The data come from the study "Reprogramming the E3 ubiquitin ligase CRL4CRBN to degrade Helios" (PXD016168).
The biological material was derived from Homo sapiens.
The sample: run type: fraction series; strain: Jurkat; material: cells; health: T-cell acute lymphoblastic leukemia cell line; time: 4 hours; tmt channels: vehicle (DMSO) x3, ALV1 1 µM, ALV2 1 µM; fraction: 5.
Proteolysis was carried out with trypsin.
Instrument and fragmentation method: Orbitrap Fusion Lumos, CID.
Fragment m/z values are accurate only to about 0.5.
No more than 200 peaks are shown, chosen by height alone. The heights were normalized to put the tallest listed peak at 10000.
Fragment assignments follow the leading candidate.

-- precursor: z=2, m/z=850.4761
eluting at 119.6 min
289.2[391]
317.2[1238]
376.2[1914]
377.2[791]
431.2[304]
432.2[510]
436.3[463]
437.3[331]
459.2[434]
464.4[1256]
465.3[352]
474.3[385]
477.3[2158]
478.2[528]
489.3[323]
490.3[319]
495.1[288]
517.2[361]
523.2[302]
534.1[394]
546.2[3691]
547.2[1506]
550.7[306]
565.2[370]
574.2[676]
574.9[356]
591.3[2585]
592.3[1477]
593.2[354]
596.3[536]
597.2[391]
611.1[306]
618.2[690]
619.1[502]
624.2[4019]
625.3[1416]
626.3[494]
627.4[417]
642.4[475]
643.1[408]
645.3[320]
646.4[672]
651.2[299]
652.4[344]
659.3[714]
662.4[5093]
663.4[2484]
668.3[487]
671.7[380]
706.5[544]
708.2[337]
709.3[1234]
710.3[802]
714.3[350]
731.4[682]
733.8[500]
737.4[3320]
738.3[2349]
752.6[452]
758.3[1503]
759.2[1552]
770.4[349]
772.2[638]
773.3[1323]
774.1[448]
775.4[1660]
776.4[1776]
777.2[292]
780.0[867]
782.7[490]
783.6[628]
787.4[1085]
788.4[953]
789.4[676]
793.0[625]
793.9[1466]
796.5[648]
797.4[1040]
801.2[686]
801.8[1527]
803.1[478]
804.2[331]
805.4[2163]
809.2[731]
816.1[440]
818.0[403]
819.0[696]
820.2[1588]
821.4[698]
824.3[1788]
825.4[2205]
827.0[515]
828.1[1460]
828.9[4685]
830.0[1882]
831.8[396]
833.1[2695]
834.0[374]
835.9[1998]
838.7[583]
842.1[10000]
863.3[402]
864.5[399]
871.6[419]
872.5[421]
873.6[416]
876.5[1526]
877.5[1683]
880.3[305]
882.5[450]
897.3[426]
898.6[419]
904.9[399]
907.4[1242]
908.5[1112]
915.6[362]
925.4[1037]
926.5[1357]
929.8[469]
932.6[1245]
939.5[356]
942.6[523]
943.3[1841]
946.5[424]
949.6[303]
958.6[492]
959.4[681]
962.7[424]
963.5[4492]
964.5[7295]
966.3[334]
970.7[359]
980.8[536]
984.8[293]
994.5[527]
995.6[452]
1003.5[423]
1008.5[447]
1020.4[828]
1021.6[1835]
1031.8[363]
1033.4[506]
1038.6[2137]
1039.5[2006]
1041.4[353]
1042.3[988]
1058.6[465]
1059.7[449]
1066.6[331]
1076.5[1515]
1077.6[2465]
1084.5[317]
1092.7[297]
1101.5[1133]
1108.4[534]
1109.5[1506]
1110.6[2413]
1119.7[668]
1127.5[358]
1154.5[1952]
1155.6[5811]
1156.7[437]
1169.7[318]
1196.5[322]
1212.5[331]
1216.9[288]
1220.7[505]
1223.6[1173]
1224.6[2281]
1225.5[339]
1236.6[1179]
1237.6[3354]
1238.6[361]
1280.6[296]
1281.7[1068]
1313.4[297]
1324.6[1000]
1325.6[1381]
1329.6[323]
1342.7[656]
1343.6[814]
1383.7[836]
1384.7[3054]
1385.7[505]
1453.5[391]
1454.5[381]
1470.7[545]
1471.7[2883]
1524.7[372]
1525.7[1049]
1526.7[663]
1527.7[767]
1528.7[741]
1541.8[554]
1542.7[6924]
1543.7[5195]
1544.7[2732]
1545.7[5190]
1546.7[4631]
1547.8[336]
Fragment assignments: y4 662.4, y7 963.5, b3 624.2, b4 737.4, y3 591.3, y4+i 663.4, y2 477.3, b7 1038.6, y1 376.2, b5 824.3, y5 775.4, y6 876.5, y8 1076.5, b8 1109.5, b3+i 625.3, b6-H2O 907.4, b1 317.2, a4 709.3, y9 1236.6, b9 1223.6, b6 925.4, b10 1324.6, y10 1383.7, b7-H2O 1020.4, a3 596.3, y2+i 478.2, y8-H2O 1058.6, a2 436.3, y2-H2O 459.2, y7-NH3 946.5, a1 289.2, y4-NH3 645.3
Suggested sequence: [TMT6plex]-SFC[Carbamidomethyl]ISTLANTK[TMT6plex] (99%)
Modified residues: a TMT 6/10/11-plex tag on the N-terminus, carbamidomethylation on C3 and a TMT 6/10/11-plex tag on K11; Elemental formula: C69[13C]8H128N16[15N]2O22S; Error: -0.2 ppm; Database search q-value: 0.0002; Protein match: Cell division cycle-associated protein 2 (CDCA2, Q69YH5); Precursor neutral mass: 1698.938 Da